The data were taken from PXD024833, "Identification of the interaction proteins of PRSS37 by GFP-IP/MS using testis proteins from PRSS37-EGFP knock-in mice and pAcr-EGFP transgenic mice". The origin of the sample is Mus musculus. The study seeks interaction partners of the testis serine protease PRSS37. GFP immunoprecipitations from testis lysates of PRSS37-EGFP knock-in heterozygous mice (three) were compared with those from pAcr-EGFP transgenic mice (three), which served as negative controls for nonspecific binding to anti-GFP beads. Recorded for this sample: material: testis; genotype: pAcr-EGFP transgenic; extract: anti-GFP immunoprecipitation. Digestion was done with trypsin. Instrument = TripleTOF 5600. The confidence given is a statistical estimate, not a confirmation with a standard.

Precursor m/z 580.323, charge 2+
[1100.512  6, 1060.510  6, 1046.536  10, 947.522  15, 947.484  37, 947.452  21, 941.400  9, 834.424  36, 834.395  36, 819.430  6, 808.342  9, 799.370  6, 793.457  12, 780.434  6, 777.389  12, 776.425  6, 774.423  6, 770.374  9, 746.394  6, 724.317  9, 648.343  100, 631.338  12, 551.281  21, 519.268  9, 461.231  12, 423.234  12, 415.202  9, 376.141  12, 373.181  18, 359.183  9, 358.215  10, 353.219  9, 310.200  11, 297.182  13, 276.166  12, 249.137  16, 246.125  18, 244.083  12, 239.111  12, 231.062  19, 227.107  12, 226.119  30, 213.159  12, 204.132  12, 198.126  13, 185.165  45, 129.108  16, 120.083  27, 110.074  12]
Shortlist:
* LVLGEPQFTR: 0.99
Modified residues: none; Formula: C53H86N14O15; Bond coverage: 5 of 9; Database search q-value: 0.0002; Species: Mus musculus; Neutral mass: 1158.631 Da
Ions assigned: immonium F = 120.083 | a2 = 185.165 | b2 = 213.159 | y2 = 276.166 | y3 = 423.234 | y5 = 648.343 | y6 = 777.389 | y8 = 947.484